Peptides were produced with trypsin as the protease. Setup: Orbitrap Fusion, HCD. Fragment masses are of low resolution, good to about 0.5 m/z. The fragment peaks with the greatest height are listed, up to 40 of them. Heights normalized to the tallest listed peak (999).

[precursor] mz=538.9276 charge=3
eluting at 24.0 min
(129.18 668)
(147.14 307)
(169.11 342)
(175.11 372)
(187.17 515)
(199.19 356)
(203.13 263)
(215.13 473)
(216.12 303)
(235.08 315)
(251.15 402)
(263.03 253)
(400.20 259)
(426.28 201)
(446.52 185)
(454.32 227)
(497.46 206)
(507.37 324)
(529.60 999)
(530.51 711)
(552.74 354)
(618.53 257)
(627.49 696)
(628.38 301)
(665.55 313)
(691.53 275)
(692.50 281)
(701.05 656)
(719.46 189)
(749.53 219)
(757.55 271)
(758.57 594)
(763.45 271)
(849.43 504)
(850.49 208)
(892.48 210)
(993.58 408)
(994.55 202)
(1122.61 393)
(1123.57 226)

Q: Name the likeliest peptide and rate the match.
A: VDFMETENSSSIKK (99%)

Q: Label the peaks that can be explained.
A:
129.18 y1-H2O
147.14 y1
187.17 a2
215.13 b2
446.52 y8++
497.46 y9++
618.53 y11-H2O++
627.49 y11++
701.05 y12++
749.53 y13-H2O++
758.57 y13++
763.45 y7
892.48 y8
993.58 y9
994.55 y9 13C
1122.61 y10
1123.57 y10 13C

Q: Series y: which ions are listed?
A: y1, y7, y8, y9, y10, y11, y12 and y13.

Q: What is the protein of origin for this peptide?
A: RecQ-like DNA helicase BLM (Blm, O88700), residues 1192 to 1205.

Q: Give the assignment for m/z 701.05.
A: The annotation at m/z 701.05 is y12++, which stands for the last 12 residues (FMETENSSSIKK), charge 2+.